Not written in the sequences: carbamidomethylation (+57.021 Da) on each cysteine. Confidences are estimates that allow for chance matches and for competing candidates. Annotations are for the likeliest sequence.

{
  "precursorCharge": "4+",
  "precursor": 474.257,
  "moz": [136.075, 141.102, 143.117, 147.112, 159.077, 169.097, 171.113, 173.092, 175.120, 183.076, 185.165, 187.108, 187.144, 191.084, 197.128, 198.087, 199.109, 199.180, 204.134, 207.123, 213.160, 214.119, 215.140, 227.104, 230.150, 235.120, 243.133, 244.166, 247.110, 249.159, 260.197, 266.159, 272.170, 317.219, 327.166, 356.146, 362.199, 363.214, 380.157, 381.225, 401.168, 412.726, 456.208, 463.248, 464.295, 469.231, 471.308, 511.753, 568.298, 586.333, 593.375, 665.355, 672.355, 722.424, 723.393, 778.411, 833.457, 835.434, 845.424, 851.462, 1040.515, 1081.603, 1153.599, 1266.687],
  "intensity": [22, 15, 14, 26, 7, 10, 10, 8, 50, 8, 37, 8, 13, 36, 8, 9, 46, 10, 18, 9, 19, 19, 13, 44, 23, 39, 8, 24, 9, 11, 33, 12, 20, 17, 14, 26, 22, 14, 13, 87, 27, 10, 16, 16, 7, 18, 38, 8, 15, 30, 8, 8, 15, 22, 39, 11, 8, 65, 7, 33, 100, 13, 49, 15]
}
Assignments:
1040.515 → y9
175.120 → y1
1153.599 → y10
723.393 → y6
471.308 → y4
185.165 → a2
586.333 → y5
362.199 → y6 2+
272.170 → y2
213.160 → b2
463.248 → y8 2+
1266.687 → y11
568.298 → y10-H2O 2+
412.726 → y7 2+
511.753 → y9-H2O 2+
Likeliest peptide: VLEAGGTLLDTTHDAKPR (prob. 99%)
Calculated monoisotopic mass: 1892.9956 Da
Share of listed intensity explained: 33%
Bond coverage: 11 of 17
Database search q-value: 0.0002
Source protein: Glyoxalase-like domain protein (SRIMR7_32695, A0ABY3ZAW7)
Species: Streptomyces rimosus
Order taken from the database: V1-L2, E3-T7, A15-K16

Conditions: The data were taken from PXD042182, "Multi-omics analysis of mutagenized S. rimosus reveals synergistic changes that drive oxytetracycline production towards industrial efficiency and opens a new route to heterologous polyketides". Organism of origin: Streptomyces rimosus subsp. rimosus. Recorded for this sample: material: cells. Digest: trypsin. Spectrometer: Q Exactive HF. Fragment m/z values are singly charged equivalents where a charge could be assigned, and as recorded otherwise.